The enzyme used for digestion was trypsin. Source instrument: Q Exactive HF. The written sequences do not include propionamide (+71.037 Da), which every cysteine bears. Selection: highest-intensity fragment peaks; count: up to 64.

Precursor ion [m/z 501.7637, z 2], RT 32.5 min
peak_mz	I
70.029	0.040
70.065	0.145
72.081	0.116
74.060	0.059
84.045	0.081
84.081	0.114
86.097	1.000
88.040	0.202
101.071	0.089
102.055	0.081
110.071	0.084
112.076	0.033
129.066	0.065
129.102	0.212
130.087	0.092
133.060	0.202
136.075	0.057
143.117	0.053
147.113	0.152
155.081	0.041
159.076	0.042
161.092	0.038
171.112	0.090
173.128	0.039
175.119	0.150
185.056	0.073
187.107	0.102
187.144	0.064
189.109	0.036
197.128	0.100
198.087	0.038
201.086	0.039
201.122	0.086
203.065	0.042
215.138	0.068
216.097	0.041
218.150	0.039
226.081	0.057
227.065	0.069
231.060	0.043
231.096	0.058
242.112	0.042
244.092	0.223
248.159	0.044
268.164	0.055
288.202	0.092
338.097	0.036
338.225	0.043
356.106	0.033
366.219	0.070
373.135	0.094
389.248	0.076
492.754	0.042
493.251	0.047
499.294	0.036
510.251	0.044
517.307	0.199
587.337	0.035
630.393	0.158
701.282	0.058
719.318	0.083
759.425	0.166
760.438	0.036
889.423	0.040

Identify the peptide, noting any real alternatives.
DQEIQTLR
Est. probability: 99%
Other possibilities: none close

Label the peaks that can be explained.
ion	m/z
imm. L/I	86.097
b2	244.092
a1	88.040
y4	517.307
y6	759.425
y5	630.393
y1	175.119
int(TL-H2O)	197.128
b3	373.135
y2	288.202
imm. Q	101.071
imm. E	102.055
imm. E-H2O	84.045
y3	389.248
b2-NH3	227.065
int(TL)	215.138
int(TL-CO)	187.144
imm. T	74.060
b2-H2O	226.081
precursor-NH3++	493.251
precursor-H2O++	492.754
a2	216.097
y4-H2O	499.294
b3-NH3	356.106

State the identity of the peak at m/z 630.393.
The peak at m/z 630.393 is y5: the last 5 residues (IQTLR), charge 1+.

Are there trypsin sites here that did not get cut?
No missed sites.

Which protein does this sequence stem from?
Homer scaffold protein 3 (HOMER3, F1MW19), residues 266 to 273.

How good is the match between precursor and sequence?
m/z calculated: 501.7644. Resulting error: -1.3 ppm.